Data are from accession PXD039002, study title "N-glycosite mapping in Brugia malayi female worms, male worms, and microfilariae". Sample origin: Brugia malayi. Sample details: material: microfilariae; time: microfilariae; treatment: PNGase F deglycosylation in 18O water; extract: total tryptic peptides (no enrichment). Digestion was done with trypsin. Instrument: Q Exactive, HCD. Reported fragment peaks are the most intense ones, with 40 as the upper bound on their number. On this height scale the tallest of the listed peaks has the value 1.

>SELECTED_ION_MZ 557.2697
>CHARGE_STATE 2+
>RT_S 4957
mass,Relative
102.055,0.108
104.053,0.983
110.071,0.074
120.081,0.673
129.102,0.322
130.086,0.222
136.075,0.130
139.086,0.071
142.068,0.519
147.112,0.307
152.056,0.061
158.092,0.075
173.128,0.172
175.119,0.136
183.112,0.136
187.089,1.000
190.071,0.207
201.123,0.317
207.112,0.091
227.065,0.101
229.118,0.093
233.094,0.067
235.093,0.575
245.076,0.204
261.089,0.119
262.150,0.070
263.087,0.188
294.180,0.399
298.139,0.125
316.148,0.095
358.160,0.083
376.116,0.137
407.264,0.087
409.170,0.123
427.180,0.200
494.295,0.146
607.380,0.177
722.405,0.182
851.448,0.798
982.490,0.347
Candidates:
- MMEDLSIFK: 0.99
Modified residues: none
Formula: C49H80N10O15S2
Calculated monoisotopic mass: 1112.5246 Da
Precursor mass error: +0.2 ppm
Share of listed intensity explained: 71%
Bonds covered: 8 of 8
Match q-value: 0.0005
Measured neutral mass: 1112.525 Da
Residues the ladder does not order: none
Interpreted peaks: 104.053 imm(M) | 851.448 y7 | 120.081 imm(F) | 235.093 a2 | 294.180 y2 | 982.490 y8 | 129.102 y1-H2O | 201.123 LS internal | 147.112 y1 | 130.086 y1-NH3 | 245.076 b2-H2O | 263.087 b2 | 722.405 y6 | 607.380 y5 | 173.128 LS-CO internal | 494.295 y4 | 376.116 MED internal | 183.112 LS-H2O internal | 298.139 DLS-H2O internal | 261.089 ME internal | 102.055 imm(E) | 316.148 DLS internal | 229.118 DL internal | 407.264 y3 | 358.160 EDL internal | 233.094 ME-CO internal